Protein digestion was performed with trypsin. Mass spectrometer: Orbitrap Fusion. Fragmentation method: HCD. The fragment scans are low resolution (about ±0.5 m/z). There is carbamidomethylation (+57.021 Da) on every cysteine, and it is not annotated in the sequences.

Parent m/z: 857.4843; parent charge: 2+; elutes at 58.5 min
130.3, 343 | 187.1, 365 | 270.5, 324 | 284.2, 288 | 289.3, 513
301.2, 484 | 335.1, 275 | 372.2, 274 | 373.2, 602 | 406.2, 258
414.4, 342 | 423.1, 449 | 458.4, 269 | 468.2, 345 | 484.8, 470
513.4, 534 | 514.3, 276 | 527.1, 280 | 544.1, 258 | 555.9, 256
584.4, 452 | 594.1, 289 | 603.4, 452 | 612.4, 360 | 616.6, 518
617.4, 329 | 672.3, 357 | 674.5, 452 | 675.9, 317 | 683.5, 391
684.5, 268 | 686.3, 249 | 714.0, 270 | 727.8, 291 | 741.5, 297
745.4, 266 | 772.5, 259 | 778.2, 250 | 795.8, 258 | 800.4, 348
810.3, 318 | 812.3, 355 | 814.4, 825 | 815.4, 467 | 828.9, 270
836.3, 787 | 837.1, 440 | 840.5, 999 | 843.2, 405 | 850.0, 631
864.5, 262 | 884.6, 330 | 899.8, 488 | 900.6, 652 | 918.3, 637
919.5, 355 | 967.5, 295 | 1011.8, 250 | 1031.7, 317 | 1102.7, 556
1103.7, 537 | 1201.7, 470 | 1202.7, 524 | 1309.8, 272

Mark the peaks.
y3+ (335.1); y4+ (406.2); y6+ (616.6); y9+ (918.3); y10+ (1031.7); y11+ (1102.7); y12+ (1201.7); b3+ (301.2); b5+ (513.4); b6+ (612.4); b7+ (683.5); b10+ (967.5); b3-NH3+ (284.2); a4+ (372.2); y9+ isotope (919.5)

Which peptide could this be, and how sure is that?
KGDVIVAINGMPIASTK
Estimated probability: 0.99

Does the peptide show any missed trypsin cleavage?
The peptide has 1, after K1.

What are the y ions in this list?
y3, y4, y6, y9, y10, y11 and y12.